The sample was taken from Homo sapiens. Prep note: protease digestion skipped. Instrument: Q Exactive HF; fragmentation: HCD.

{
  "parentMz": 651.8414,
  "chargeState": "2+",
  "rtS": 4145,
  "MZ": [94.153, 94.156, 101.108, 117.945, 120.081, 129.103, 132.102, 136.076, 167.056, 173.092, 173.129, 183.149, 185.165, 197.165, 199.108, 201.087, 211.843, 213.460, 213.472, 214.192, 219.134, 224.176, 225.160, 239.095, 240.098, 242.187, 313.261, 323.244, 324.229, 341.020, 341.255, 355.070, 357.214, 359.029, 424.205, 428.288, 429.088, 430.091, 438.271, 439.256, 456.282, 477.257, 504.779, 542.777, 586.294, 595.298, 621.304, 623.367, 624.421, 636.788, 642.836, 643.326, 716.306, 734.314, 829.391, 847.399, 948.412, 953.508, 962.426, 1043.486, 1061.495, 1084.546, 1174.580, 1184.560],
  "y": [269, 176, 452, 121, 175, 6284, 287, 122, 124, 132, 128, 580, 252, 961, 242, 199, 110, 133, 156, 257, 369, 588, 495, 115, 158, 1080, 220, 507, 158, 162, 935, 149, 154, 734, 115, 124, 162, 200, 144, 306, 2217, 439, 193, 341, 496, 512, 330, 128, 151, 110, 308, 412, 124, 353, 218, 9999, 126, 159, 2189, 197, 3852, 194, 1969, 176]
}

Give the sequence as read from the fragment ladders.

Converting the precursor at m/z 651.8414 (2+) to neutral mass gives 1301.668 Da.

Start at 19.018 (water plus a proton) and follow the y series from the C-terminus:
y1 132.102: +113.084 = L/I
y2 219.134: +87.032 = S
y ion 621.304: +402.170 = unidentified residues
y ion 847.399: +226.095 = tentatively E + P, order unknown
y ion 962.426: +115.027 = D
y ion 1061.495: +99.069 = V
y ion 1174.580: +113.085 = L/I
Delta (MH+ - last y): 128.10 = K

For the b series, read from the N-terminus and start from a proton (1.007):
b2 242.187: +241.180 = tentatively K + L/I, order unknown
b3 341.255: +99.068 = V
b4 456.282: +115.027 = D
b ion 953.508: +497.226 = unidentified residues
b ion 1084.546: +131.038 = M
Subtracting water and the last b ion from MH+: 200.12 = tentatively L/I + S, or T + V, order unknown

Between the cleavages of b 953.508 and y 621.304, by the precursor mass: 271.13 = tentatively D + R, order unknown

From these steps alone: KLVD{226.095}{271.13}MSL. Each L may be isoleucine.

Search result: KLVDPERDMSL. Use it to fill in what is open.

226.095: PE, 226.095 by calculation
271.13: RD, 271.128 by calculation
Its calculated mass is 1301.665 Da, and the precursor gives 1301.668.

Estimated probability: 99%
Explained peaks: 101.108 [a1] | 132.102 [y1] | 214.192 [a2] | 219.134 [y2] | 224.176 [b2-H2O] | 225.160 [b2-NH3] | 242.187 [b2] | 313.261 [a3] | 323.244 [b3-H2O] | 324.229 [b3-NH3] | 341.255 [b3] | 424.205 [y7²⁺] | 428.288 [a4] | 438.271 [b4-H2O] | 439.256 [b4-NH3] | 456.282 [b4] | 477.257 [b8²⁺] | 542.777 [b9²⁺] | 586.294 [b10²⁺] | 621.304 [y5] | 642.836 [precursor-H2O²⁺] | 643.326 [precursor-NH3²⁺] | 716.306 [PERDMS internal] | 829.391 [y7-H2O] | 847.399 [y7] | 953.508 [b8] | 962.426 [y8] | 1043.486 [y9-H2O] | 1061.495 [y9] | 1084.546 [b9] | 1174.580 [y10]